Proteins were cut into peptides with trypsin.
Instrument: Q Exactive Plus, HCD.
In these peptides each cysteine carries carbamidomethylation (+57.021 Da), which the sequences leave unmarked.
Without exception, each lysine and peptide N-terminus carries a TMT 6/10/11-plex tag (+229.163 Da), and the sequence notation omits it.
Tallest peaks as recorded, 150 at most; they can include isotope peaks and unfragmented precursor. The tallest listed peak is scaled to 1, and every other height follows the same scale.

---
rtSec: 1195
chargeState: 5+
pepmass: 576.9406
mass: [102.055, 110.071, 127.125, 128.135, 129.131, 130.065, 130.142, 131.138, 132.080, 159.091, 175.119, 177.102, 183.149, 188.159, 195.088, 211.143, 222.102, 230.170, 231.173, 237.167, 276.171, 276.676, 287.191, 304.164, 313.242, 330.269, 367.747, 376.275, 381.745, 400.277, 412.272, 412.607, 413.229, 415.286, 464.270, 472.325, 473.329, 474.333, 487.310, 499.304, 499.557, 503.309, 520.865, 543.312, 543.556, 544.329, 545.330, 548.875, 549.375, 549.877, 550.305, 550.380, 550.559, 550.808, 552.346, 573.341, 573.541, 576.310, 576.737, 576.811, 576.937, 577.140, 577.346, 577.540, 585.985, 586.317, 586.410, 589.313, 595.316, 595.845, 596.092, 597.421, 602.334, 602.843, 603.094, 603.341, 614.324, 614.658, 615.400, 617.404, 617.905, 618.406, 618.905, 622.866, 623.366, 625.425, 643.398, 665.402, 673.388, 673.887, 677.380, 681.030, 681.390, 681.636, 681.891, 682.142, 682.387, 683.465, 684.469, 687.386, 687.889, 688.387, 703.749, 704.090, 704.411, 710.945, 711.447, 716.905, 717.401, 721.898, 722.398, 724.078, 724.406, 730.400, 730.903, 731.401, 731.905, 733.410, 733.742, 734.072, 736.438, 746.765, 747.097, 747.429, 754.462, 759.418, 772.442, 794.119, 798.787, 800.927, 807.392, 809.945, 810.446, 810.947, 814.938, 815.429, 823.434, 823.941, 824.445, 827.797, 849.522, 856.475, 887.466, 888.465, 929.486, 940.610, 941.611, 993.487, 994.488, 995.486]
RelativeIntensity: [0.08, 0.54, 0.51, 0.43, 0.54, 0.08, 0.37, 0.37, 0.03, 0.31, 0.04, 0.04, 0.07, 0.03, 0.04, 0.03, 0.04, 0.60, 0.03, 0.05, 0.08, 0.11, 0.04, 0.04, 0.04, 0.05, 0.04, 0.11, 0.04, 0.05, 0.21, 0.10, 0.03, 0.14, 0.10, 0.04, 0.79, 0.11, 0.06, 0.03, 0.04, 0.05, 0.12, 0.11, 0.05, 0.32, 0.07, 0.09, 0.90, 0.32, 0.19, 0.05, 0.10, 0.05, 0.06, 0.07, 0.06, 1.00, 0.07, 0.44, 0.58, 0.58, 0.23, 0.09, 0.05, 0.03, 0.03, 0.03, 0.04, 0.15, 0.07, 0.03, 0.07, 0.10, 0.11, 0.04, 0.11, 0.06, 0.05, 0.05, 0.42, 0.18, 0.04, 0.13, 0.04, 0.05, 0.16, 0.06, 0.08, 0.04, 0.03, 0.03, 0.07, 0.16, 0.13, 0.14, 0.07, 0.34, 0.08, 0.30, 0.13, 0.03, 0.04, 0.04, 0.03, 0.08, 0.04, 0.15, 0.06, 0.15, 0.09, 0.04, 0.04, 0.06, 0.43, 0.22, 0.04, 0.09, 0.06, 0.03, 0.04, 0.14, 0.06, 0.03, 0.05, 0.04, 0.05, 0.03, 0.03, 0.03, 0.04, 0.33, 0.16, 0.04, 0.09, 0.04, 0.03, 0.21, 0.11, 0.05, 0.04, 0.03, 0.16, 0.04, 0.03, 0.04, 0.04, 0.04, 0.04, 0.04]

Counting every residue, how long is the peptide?
18 amino acid residues.

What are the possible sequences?
GISGVEDKESWHGKPLPK [99%]

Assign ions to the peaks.
* 376.275 = y1
* 473.329 = y2
* 237.167 = y2++
* 586.410 = y3
* 683.465 = y4
* 520.865 = y5++
* 549.375 = y6++
* 617.905 = y7++
* 412.272 = y7+++
* 710.945 = y8++
* 754.462 = y9++
* 503.309 = y9+++
* 665.402 = y11+++
* 703.749 = y12+++
* 746.765 = y13+++
* 287.191 = b1
* 400.277 = b2
* 487.310 = b3
* 544.329 = b4
* 643.398 = b5
* 772.442 = b6
* 887.466 = b7
* 622.866 = b8++
* 687.386 = b9++
* 730.903 = b10++
* 823.941 = b11++
* 595.316 = b12+++
* 614.324 = b13+++
* 733.410 = b14+++
* 721.898 = b10-H2O++
* 814.938 = b11-H2O++
* 815.429 = b11-NH3++
* 615.400 = a5
* 573.341 = precursor-H2O^5
* 573.541 = precursor-NH3^5
* 576.937 = precursor^5
* 183.149 = internal-PL-CO
* 195.088 = internal-HG
* 211.143 = internal-PL
* 415.286 = internal-GK
* 552.346 = internal-HGK
* 602.334 = internal-EDK
* 625.425 = internal-GKPL
* 102.055 = immonium E
* 110.071 = immonium H
* 159.091 = immonium W
* 230.170 = cleaved tag
* 127.125 = reporter
* 128.135 = reporter
* 129.131 = reporter
* 130.142 = reporter
* 131.138 = reporter
* 231.173 = cleaved tag 13C
* 412.607 = y7+++ 13C
* 474.333 = y2 13C
* 545.330 = b4 13C
* 549.877 = y6++ 13C
* 550.380 = y6++ 13C2
* 577.140 = precursor^5 13C
* 577.346 = precursor^5 13C2
* 603.341 = internal-EDK 13C
* 614.658 = b13+++ 13C
* 618.406 = y7++ 13C
* 618.905 = y7++ 13C2
* 623.366 = b8++ 13C
* 684.469 = y4 13C
* 687.889 = b9++ 13C
* 688.387 = b9++ 13C2
* 711.447 = y8++ 13C
* 722.398 = b10-H2O++ 13C
* 731.401 = b10++ 13C
* 731.905 = b10++ 13C2
* 733.742 = b14+++ 13C
* 734.072 = b14+++ 13C2
* 747.097 = y13+++ 13C
* 747.429 = y13+++ 13C2
* 824.445 = b11++ 13C
* 888.465 = b7 13C

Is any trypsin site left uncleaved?
Cleavage did not occur after K8; the total is 1.